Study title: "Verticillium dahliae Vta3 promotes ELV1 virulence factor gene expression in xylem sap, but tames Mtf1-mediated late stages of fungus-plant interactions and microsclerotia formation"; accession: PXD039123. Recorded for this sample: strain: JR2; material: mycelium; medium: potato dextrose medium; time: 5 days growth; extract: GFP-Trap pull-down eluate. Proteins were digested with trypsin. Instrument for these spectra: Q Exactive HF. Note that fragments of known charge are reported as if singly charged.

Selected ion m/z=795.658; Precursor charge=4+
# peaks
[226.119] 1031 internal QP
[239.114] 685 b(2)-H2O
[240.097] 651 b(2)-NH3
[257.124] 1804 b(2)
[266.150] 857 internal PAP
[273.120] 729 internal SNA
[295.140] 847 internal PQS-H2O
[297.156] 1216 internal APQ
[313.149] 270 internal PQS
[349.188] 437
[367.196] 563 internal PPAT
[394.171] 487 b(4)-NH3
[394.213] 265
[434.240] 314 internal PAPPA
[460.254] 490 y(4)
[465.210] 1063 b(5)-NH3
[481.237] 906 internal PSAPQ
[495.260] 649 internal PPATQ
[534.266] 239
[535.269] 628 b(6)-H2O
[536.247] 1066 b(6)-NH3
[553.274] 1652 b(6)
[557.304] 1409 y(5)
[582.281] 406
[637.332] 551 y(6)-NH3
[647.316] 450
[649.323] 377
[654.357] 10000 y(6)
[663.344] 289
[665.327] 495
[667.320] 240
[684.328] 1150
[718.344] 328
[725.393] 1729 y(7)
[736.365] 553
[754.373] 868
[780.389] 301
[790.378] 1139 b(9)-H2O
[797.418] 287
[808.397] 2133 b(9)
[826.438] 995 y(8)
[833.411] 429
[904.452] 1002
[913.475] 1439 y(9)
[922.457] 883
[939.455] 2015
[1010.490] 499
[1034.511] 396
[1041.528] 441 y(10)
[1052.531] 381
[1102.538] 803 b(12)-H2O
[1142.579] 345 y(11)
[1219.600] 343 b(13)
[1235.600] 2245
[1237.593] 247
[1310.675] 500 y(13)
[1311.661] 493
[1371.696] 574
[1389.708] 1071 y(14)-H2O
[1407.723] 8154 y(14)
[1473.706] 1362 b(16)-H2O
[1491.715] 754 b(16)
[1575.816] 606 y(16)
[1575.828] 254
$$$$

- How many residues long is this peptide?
  33 amino acid residues.

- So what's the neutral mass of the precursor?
  From (m/z − 1.00728) × 4 we get 3178.603 Da.

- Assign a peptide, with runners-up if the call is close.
  - QQPGAAPSAPQSVSNAIPAPPATQSTAPPPTSR, probability 99%

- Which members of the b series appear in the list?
  b2, b6, b9, b13 and b16.